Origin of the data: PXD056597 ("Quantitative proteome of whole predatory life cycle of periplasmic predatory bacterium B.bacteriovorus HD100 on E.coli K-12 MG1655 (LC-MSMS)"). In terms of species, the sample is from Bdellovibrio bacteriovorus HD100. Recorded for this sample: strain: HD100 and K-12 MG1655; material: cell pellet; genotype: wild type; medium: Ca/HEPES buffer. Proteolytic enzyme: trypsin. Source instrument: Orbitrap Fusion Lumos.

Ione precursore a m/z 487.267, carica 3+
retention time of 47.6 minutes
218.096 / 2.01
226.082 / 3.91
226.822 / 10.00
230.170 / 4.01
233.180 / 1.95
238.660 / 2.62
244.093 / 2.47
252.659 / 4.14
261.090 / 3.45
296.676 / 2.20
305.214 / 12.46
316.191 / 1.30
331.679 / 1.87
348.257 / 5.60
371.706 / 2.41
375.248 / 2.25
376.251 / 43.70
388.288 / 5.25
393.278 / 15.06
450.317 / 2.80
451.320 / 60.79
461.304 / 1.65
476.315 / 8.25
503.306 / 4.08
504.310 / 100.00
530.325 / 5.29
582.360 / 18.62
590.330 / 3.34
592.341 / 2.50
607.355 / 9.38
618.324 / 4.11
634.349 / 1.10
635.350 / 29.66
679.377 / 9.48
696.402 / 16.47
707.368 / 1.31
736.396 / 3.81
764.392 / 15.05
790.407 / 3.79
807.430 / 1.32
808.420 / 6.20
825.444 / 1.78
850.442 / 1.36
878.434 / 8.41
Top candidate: [+304.2071]-AQMENMK[+304.2071], very high
Mods: a TMTpro tag on the N-terminus and a TMTpro tag on K7; Elemental formula: C49[13C]14H108N12[15N]4O18S2; Monoisotopic mass: 1458.7820 Da; Share of listed intensity explained: 82%; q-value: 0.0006; Source protein: Uncharacterized protein (Bd1719, Q6MMB7); Protein positions: 112-118; Organism: Bdellovibrio bacteriovorus; Precursor neutral mass: 1458.779 Da; Residues whose order the peaks leave open: none
Explained peaks: internal EN-H2O (226.082) | internal EN (244.093) | internal ME (261.090) | cleaved tag (305.214) | a1+ (348.257) | b1+ (376.251) | y1+ (451.320) | a2+ (476.315) | b2+ (504.310) | y2+ (582.360) | a3+ (607.355) | b3-NH3+ (618.324) | b3+ (635.350) | y3-NH3+ (679.377) | y3+ (696.402) | a4+ (736.396) | b4+ (764.392) | y4-H2O+ (807.430) | y4-NH3+ (808.420) | y4+ (825.444) | a5+ (850.442) | b5+ (878.434)